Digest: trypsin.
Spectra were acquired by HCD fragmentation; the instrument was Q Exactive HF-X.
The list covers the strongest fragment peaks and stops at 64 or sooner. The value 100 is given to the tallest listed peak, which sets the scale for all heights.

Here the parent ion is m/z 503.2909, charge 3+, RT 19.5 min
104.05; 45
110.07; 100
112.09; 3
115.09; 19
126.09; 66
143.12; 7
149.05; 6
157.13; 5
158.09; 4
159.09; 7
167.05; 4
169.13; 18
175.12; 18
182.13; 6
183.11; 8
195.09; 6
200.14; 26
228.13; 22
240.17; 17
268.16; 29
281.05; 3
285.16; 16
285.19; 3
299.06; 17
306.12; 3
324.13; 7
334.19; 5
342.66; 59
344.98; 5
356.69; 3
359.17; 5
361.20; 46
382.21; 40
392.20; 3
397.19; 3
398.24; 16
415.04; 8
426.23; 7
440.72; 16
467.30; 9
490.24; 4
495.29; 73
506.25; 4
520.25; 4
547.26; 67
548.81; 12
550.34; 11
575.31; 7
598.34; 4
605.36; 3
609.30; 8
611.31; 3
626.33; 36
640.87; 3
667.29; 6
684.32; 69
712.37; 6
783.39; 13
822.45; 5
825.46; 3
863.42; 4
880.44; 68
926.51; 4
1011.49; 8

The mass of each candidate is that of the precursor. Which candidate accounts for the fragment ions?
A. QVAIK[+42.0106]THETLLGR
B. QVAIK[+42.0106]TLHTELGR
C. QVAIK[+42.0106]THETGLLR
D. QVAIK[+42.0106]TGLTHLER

Selected: B, QVAIK[+42.0106]TLHTELGR.

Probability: 99%
Ions assigned: 110.07 is imm(H), 126.09 is imm(K(ac)-NH3), 200.14 is a2, 228.13 is b2, 175.12 is y1, 548.81 is y9++, 143.12 is imm(K(ac)), 575.31 is y5, 712.37 is y6, 926.51 is y8, 158.09 is y1-NH3, 605.36 is y10++, 825.46 is y7, 640.87 is y11++, 112.09 is imm(R-NH3), 356.69 is y6++